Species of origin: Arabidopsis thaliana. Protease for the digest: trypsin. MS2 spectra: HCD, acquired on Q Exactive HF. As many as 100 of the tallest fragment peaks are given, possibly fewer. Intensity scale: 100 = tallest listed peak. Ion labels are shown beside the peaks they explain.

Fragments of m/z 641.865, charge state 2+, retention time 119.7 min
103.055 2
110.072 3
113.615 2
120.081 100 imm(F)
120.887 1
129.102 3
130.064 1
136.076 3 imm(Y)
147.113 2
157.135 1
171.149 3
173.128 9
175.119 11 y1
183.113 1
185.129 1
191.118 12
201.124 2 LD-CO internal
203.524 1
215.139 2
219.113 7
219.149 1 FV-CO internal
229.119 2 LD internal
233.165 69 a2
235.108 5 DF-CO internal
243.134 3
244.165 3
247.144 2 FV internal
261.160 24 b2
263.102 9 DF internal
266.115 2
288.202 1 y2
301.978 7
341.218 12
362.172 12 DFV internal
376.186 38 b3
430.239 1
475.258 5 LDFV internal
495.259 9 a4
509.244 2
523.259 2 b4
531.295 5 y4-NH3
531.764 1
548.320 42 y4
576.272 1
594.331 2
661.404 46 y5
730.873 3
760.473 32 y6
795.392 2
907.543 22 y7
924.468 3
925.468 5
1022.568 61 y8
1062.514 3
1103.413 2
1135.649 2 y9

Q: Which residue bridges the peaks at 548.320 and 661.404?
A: A residue mass of 113.084, that of leucine or isoleucine (L/I), matches the observed gap of 113.084.

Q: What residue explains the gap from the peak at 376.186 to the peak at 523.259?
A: The observed gap, 147.073, agrees with the residue mass of phenylalanine (F), 147.068.

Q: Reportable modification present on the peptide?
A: None.

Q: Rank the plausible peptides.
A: FLDFVLPYIR
Assignment confidence: near certain
Runners-up: none found

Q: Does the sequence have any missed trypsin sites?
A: Zero.

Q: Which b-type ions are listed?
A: b2, b3 and b4.